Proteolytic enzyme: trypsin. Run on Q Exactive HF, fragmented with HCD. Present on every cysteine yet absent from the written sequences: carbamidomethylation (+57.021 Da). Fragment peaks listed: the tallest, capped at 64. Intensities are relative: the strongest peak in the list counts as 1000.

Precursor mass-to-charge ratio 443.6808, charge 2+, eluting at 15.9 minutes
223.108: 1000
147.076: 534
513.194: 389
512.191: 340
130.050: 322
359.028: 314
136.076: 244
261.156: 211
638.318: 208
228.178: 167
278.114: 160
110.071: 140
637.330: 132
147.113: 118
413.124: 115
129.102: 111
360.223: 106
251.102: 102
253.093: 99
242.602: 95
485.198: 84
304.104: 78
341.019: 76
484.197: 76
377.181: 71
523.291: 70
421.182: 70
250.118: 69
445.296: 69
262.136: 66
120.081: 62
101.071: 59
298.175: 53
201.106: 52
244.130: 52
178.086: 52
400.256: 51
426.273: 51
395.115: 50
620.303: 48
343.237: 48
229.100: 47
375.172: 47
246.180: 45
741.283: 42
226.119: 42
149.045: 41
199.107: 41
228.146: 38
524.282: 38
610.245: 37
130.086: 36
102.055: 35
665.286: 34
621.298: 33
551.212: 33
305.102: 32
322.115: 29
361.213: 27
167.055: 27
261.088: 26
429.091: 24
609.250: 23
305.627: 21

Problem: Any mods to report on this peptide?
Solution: No reportable modification.

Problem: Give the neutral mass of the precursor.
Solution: 885.347 Da, i.e. (m/z − 1.00728) × 2.

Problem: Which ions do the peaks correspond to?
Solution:
- y1, 147.076
- y2, 278.114
- y3, 375.172
- b2, 253.093
- b3, 413.124
- b4, 512.191
- b5, 609.250
- y1-NH3, 130.050
- y2-NH3, 261.088
- b3-H2O, 395.115
- a4, 484.197
- immonium Q, 101.071
- immonium H, 110.071

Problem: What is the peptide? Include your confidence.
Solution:
  HDCVPMQ (95%)

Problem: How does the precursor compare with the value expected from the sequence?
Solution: The computed m/z is 443.6809; the error is therefore -0.3 ppm.

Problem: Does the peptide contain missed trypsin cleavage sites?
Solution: Count: 0.